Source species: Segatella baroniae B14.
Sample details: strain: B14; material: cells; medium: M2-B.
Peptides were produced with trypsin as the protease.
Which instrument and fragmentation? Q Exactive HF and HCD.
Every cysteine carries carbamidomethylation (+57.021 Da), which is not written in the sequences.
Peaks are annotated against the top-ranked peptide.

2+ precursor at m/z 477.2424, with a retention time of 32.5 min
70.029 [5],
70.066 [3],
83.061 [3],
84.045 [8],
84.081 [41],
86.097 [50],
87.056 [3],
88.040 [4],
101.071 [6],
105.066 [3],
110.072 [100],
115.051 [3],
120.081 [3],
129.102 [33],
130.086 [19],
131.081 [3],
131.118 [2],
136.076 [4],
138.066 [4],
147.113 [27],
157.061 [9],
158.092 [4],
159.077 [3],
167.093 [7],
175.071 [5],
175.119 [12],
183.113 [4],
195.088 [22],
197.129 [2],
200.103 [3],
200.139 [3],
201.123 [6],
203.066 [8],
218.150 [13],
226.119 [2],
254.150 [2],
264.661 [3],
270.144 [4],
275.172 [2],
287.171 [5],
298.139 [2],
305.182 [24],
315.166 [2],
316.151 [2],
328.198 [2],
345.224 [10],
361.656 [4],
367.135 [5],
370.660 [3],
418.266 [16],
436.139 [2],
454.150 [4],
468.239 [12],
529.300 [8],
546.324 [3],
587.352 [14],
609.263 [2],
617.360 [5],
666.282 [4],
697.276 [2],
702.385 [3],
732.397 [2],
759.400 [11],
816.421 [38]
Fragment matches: 175.119: y1 | 345.224: y3 | 587.352: y5 | 702.385: y6 | 759.400: y7 | 816.421: y8 | 195.088: b2 | 367.135: b4 | 609.263: b6 | 666.282: b7 | 158.092: y1-NH3 | 328.198: y3-NH3 | 167.093: a2 | 468.239: precursor-H2O(2+) | 87.056: internal GG-CO | 115.051: internal GG | 84.045: Imm-E-H2O | 86.097: Imm-L/I | 88.040: Imm-D | 110.072: Imm-H
Proposed sequence: HGGDLEGIR 99%
PTMs: none
Elemental formula: C39H64N14O14
Bond coverage: 7 of 8
Protein's organism: Segatella baroniae
Measured neutral mass: 952.470 Da
Stretches of unproven order: L5-E6